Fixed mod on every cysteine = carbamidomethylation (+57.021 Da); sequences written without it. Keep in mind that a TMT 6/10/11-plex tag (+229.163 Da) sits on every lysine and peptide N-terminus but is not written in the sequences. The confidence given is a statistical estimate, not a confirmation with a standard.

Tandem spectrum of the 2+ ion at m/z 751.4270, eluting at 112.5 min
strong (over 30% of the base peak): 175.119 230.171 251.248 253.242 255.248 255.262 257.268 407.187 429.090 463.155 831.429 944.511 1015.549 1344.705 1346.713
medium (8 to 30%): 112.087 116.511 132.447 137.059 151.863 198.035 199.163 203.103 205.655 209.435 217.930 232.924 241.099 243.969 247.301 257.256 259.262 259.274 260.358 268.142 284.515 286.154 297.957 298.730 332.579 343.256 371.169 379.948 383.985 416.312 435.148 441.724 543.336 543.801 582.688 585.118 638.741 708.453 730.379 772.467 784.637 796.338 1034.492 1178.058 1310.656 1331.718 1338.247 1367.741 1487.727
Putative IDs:
1. LEEETLAIAQR (98%)
Modifications: only the fixed ones; Elemental formula: C62[13C]4H113N16[15N]O22; Explained intensity: 24%; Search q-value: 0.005; Source protein: Enoyl-CoA hydratase domain-containing protein 3, mitochondrial (A0A3Q2DQE2); Residues: 217-227; Taxon: Cyprinodon variegatus; Measured neutral mass: 1500.839 Da; Residues the ladder does not order: I8-Q10
Peak assignments: 230.171 intact tag | 175.119 y1 | 831.429 b5 | 1015.549 b7 | 944.511 b6 | 730.379 b4 | 772.467 y7 | 286.154 y2-NH3 | 343.256 b1 | 112.087 immonium R-NH3

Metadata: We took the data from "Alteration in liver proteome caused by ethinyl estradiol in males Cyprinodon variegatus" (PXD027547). Organism of origin: Cyprinodon variegatus. Recorded for this sample: run type: fraction series; material: liver; sex: male; TMT mix: 5 ethinyl estradiol 100 ng/L pools and 5 solvent control (DMSO) pools; time: 7 days exposure. Protein digestion was performed with trypsin. Spectrometer: LTQ Orbitrap Elite.